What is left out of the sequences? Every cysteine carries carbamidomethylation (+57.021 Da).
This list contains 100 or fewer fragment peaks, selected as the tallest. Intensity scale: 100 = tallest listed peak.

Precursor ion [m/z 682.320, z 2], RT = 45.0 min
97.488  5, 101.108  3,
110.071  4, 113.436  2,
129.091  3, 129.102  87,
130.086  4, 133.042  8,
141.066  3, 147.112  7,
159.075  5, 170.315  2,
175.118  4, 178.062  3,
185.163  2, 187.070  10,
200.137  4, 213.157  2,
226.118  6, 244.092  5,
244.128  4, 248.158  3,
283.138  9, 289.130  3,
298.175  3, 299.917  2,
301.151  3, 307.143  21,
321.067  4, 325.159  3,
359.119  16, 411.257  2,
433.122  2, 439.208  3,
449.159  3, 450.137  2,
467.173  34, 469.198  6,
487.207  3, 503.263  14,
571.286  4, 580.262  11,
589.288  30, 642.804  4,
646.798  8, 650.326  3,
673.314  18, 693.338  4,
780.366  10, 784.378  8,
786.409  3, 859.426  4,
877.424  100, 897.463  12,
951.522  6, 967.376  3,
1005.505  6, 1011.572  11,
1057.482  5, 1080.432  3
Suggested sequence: ADGDKPSLICCK
Estimated probability: 99%
Modified residues: only the fixed ones
Share of listed intensity explained: 82%
Source protein: Transketolase (tkt, A0A9E4N6I2)
Residues: 233-244
Peak annotations:
y7 877.424
y1-H2O 129.102
y3 467.173
y10(2+) 589.288
y2 307.143
parent-H2O(2+) 673.314
b4 359.119
y8(2+) 503.263
b9 897.463
y4 580.262
y6 780.366
b2 187.070
y11(2+) 646.798
b8 784.378
imm C(cam) 133.042
y1 147.112
y8 1005.505
b5-H2O 469.198
b10 1057.482
b3 244.092
a2 159.075
DK internal 244.128
PSLIC internal 571.286
CC internal 321.067
y5 693.338
y1-NH3 130.086
y3-H2O 449.159
b5 487.207
imm K 101.108
PSL internal 298.175
y2-H2O 289.130
GDK internal 301.151
y7(2+) 439.208
PSLI internal 411.257

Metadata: The protease here was trypsin. These are HCD spectra acquired on Q Exactive HF.